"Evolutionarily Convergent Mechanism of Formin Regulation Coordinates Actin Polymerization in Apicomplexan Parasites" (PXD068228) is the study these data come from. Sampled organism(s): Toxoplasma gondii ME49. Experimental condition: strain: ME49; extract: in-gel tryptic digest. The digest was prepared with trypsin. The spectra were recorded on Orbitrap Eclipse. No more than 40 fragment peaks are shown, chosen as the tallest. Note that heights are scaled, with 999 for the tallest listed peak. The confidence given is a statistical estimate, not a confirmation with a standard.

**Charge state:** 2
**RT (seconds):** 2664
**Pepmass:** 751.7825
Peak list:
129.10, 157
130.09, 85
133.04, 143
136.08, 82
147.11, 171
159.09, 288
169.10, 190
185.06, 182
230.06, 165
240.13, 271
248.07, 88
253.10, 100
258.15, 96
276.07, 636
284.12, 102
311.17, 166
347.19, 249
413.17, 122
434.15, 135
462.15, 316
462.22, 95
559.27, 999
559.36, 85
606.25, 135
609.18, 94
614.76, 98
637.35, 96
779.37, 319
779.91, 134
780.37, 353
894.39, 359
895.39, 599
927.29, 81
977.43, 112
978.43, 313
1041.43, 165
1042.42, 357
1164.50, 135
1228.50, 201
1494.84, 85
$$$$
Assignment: C[+57.0215]DWM[+15.9949]DGYPDAEK (99%)
Chemical formula: C63H87N15O24S2
Precursor error: +1.0 ppm
Matched intensity: 56%
Cleavages seen: 8 of 11
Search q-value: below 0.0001
Protein: Rhoptry neck protein RON5 (RON5, S8ERS3)
Location: 1406-1417
Order not shown by the fragments: C1-D2, G6-Y7, A10-E11
Ion assignments: 129.10 y1-18 | 130.09 y1-17 | 133.04 a1 | 136.08 immonium Y | 147.11 y1 | 159.09 immonium W | 248.07 a2 | 258.15 y2-18 | 276.07 b2 | 284.12 int PDA | 347.19 y3 | 413.17 int PDAE | 434.15 a3 | 462.15 b3 | 462.22 y4 | 559.27 y5 | 609.18 b4 | 779.37 y7 | 894.39 y8 | 977.43 y9-64 | 1041.43 y9